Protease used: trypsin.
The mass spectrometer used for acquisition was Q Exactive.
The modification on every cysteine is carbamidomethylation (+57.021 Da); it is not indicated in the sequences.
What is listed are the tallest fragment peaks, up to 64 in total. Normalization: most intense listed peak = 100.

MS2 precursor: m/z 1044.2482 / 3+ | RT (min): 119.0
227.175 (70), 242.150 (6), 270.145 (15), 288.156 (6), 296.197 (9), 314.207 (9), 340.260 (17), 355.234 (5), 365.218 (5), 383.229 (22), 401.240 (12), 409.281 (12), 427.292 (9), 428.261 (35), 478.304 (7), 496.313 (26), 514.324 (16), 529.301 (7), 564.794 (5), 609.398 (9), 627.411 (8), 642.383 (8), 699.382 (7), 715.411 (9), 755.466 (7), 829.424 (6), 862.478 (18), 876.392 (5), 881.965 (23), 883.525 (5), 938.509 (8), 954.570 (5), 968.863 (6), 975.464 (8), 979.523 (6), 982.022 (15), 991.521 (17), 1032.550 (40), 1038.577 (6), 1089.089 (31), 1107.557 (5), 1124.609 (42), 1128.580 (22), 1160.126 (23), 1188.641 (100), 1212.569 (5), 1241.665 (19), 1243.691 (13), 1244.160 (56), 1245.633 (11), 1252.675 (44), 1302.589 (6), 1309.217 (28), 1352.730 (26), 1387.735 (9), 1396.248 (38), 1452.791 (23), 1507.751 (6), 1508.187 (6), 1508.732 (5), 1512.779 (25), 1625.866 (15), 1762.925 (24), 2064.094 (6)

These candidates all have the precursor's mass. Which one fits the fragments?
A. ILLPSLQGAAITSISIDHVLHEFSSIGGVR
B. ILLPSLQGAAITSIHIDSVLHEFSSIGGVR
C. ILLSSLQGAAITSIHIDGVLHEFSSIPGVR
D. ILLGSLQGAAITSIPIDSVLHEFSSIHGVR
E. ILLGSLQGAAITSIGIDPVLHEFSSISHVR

Answer: C
Matched b and y fragment ions: 4 for A, 5 for B, 33 for C, 5 for D and 4 for E.

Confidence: 99%
Peak labels:
227.18,b2
242.15,LQ internal
270.15,LSS-H2O internal
288.16,LSS internal
296.20,LLS-H2O internal
314.21,LLS internal
340.26,b3
401.24,LLSS internal
409.28,b4-H2O
427.29,b4
428.26,y4
496.31,b5-H2O
514.32,b5
564.79,y10(2+)
609.40,b6-H2O
627.41,b6
699.38,y13(2+)
715.41,y7
755.47,b7
862.48,y8
881.97,y16(2+)
883.53,b9
938.51,y17(2+)
954.57,b10
968.86,y28(3+)
982.02,y18(2+)
991.52,y9
1032.55,y19(2+)
1038.58,precursor-NH3(3+)
1089.09,y20(2+)
1124.61,y21(2+)
1128.58,y10
1160.13,y22(2+)
1188.64,y23(2+)
1241.67,y11
1244.16,y24-NH3(2+)
1252.68,y24(2+)
1309.22,y25(2+)
1352.73,y26(2+)
1387.74,y27-NH3(2+)
1396.25,y27(2+)
1452.79,y28(2+)
1512.78,y14
1625.87,y15
1762.93,y16
2064.09,y19